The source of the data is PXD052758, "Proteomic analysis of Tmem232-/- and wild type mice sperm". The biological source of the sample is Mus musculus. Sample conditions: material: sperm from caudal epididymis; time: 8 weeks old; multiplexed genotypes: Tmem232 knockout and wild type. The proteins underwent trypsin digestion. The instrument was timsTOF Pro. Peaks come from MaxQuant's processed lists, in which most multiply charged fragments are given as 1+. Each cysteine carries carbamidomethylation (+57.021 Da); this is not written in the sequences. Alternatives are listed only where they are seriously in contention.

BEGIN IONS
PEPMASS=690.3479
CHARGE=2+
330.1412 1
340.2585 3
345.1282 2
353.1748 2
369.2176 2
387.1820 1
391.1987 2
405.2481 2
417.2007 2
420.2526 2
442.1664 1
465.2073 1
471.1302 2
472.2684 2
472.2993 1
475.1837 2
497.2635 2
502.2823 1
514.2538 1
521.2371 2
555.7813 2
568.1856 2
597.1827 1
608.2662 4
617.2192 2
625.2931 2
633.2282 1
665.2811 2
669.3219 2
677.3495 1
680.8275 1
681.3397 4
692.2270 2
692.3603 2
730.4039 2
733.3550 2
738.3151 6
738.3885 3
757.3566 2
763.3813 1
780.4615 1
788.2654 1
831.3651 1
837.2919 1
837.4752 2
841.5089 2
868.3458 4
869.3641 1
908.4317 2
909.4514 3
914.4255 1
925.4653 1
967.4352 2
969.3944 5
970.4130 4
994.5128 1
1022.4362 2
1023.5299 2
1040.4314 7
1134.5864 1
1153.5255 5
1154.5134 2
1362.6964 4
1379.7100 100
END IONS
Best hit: LLLATMESMN[Deamidated]AGK - fairly confident
Elemental formula: C58H102N14O20S2; Precursor error: -1.7 ppm; Share of listed intensity explained: 16%; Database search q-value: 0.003; Taxon: Mus musculus; Precursor neutral mass: 1378.681 Da; Order not shown by the fragments: M6-E7, M9-K13
Identified fragments:
* 340.26 = b3+
* 521.24 = y5+
* 608.27 = y6+
* 625.29 = y12-NH3++
* 681.34 = precursor-H2O++
* 868.35 = y8+
* 969.39 = y9+
* 1022.44 = y10-H2O+
* 1040.43 = y10+
* 1153.53 = y11+